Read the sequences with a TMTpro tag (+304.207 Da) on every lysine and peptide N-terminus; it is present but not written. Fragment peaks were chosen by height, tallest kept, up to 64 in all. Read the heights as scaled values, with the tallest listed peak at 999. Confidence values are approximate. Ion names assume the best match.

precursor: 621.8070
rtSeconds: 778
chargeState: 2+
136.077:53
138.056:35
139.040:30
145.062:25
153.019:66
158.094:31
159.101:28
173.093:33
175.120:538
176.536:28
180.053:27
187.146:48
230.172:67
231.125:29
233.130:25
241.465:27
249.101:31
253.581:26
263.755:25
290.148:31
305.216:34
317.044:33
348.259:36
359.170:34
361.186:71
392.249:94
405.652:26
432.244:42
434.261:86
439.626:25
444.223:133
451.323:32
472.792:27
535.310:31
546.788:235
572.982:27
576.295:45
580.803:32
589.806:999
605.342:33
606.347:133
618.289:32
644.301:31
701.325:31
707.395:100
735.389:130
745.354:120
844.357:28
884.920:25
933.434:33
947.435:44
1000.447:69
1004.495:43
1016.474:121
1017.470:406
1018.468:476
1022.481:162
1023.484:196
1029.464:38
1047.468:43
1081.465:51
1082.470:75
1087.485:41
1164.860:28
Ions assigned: 589.806 -> prec-CH4SO++ | 175.120 -> y1 | 444.223 -> y4-CH4SO | 606.347 -> b3 | 735.389 -> b4 | 745.354 -> y7-CH4SO | 707.395 -> a4 | 434.261 -> b1 | 361.186 -> y3 | 1004.495 -> b7-CH4SO | 305.216 -> cleaved tag | 158.094 -> y1-NH3 | 290.148 -> y2 | 535.310 -> b2 | 644.301 -> y6-CH4SO
Rank 1: ETAEM[Oxidation]ADR - firm, 99%
Modified residues: oxidation on M5; Formula: C43[13C]7H84N12[15N]2O20S; Calculated mass: 1241.5883 Da; Precursor error: +9.0 ppm; Bond coverage: 7 of 7; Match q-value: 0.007; Organism: Mus musculus

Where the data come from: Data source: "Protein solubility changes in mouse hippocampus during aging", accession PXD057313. The sample was taken from Mus musculus. The sample: run type: fraction series; material: hippocampus; fraction: 7. Digestion: trypsin. Fragment spectra were generated by HCD and measured on Orbitrap Exploris 480.